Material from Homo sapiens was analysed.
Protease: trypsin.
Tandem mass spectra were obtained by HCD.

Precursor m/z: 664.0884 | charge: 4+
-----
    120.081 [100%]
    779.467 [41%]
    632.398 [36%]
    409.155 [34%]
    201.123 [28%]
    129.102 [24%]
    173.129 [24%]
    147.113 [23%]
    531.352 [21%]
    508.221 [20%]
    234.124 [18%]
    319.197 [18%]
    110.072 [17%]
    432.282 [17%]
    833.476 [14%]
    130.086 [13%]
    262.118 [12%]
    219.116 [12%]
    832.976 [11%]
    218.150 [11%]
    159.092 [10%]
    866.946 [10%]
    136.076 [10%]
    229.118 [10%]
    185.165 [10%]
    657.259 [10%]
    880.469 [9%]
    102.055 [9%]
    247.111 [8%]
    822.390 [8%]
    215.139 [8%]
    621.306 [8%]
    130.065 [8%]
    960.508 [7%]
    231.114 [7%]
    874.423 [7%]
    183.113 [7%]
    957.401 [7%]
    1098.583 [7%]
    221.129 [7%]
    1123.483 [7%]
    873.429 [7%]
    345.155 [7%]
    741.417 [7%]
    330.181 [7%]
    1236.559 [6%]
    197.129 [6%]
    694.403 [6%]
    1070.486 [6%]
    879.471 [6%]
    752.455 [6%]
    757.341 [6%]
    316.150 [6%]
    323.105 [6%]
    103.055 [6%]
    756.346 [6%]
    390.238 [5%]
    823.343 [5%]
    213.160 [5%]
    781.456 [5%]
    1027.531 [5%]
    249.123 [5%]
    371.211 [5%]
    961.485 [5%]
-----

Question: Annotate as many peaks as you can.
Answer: 147.113 [y1], 218.150 [y2], 319.197 [y3], 432.282 [y4], 531.352 [y5], 632.398 [y6], 779.467 [y7], 390.238 [y7++], 866.946 [y16++], 262.118 [b2], 409.155 [b3], 508.221 [b4], 621.306 [b5], 822.390 [b7], 129.102 [y1-H2O], 130.086 [y1-NH3], 201.123 [y2-NH3], 345.155 [b3-CH4SO], 234.124 [a2], 185.165 [int VI-CO], 197.129 [int LT-H2O], 213.160 [int VI], 215.139 [int LT], 219.116 [int M[+15.9949]V-CO], 221.129 [int FT-CO], 231.114 [int FT-H2O], 247.111 [int M[+15.9949]V], 249.123 [int FT], 110.072 [immonium H], 120.081 [immonium F]

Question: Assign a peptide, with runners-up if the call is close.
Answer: NFM[+15.9949]VINSVAFDHADPSIFTVLTAK (99%)

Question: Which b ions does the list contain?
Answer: b2, b3, b4, b5 and b7.

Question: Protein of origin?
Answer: Homogentisate 1,2-dioxygenase (HGD, Q93099), residues 281 to 304.

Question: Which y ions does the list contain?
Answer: y1, y2, y3, y4, y5, y6, y7 and y16.

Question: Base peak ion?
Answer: mz=120.081; ion=immonium F; description=the immonium ion of phenylalanine